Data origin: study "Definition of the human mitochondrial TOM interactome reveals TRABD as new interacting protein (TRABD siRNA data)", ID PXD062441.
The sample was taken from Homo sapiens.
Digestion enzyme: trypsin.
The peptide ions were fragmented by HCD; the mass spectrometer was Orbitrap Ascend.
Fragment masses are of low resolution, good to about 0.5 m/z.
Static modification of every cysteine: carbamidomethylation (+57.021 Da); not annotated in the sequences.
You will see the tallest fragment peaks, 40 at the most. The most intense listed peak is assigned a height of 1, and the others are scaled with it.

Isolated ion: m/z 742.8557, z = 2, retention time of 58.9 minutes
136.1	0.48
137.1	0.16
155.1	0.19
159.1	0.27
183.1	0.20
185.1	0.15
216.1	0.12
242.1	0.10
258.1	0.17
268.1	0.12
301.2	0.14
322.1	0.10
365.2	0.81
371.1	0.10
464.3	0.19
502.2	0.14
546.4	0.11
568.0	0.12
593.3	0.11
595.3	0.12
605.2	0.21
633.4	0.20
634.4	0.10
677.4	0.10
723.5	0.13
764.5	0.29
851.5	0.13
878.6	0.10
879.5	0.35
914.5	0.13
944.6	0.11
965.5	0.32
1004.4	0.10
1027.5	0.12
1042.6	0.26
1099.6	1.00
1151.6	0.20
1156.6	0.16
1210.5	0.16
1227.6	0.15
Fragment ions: {"185.1": "y1", "546.4": "y4", "633.4": "y5", "764.5": "y6", "879.5": "y7", "1042.6": "y8", "1099.6": "y9", "1227.6": "y10", "258.1": "b3", "1210.5": "y10-NH3", "136.1": "imm Y", "634.4": "y5 isotope"}
Assignment: SGLQGYDMSTFIR[+10.0083], 99%
Modified residues: a heavy SILAC label on R13
Precursor mass error: -2.4 ppm
Protein match: Phosphatidylinositol-binding clathrin assembly protein (PICALM, Q13492)
Residues: 113-125
Taxon: Homo sapiens
Observed mass: 1483.697 Da